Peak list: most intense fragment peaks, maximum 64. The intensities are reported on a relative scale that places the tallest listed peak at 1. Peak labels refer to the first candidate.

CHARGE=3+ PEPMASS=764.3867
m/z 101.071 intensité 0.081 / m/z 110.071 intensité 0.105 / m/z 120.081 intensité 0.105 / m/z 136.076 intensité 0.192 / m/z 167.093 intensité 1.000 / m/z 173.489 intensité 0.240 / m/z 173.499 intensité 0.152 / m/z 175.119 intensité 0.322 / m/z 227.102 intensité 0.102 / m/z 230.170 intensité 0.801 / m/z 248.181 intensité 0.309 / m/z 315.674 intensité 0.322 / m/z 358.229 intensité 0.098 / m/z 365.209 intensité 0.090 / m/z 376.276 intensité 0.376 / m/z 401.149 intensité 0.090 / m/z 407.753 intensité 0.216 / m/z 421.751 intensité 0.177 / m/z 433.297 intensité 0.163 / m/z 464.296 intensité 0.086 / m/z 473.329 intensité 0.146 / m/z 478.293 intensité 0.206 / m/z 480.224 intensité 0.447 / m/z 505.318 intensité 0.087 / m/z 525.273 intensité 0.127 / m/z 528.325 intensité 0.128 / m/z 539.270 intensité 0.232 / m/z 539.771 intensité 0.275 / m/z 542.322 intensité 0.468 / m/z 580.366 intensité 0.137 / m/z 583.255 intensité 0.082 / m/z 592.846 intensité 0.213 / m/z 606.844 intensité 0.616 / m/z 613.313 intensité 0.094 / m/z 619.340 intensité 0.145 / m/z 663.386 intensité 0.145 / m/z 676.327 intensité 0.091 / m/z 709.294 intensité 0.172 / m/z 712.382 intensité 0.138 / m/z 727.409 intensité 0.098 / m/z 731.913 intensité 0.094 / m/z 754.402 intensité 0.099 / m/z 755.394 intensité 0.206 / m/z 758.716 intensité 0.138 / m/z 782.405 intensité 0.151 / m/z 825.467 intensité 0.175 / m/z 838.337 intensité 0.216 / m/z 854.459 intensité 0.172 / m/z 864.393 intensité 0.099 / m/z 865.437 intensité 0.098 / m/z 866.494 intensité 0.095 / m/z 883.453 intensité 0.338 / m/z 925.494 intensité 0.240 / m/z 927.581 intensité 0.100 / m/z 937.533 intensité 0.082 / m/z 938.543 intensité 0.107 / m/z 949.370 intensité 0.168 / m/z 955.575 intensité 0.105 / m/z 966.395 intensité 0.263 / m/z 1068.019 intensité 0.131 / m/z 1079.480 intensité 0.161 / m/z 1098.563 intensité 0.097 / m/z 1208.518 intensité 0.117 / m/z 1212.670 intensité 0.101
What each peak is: y1+ (175.119); y4+ (480.224); y6+ (709.294); y7+ (838.337); y8+ (966.395); y9+ (1079.480); y10+ (1208.518); b3++ (315.674); b4++ (365.209); b5++ (421.751); b6+ (955.575); b6++ (478.293); b7++ (542.322); b8+ (1212.670); b8++ (606.844); b9++ (663.386); b10++ (727.409); y8-NH3+ (949.370); b3-NH3+ (613.313); b4-NH3+ (712.382); b5-NH3+ (825.467); b6-NH3+ (938.543); a6+ (927.581); p-NH3+++ (758.716); imm(Q) (101.071); intact tag (230.170)
Candidates:
1. (+229.16)-ERDVILQELQENDSSMR 98%
Modified residues: a TMT 6/10/11-plex tag on the N-terminus
Chemical formula: C91[13C]4H160N27[15N]O35S
Monoisotopic mass: 2290.1426 Da
Precursor error: -1.9 ppm
Cleavages seen: 11 of 16
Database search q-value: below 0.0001
Species: Sus scrofa
Stretches of unproven order: E1-D3, N12-D13, S14-M16

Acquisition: Sample species: Sus scrofa domesticus. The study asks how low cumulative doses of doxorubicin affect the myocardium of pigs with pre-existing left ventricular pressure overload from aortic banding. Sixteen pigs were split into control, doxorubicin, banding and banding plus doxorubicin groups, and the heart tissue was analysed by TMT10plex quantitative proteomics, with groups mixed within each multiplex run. Recorded for this sample: strain: Large White; material: myocardial tissue. Protease used: trypsin. Mass spectrometer Orbitrap Fusion, fragmentation HCD.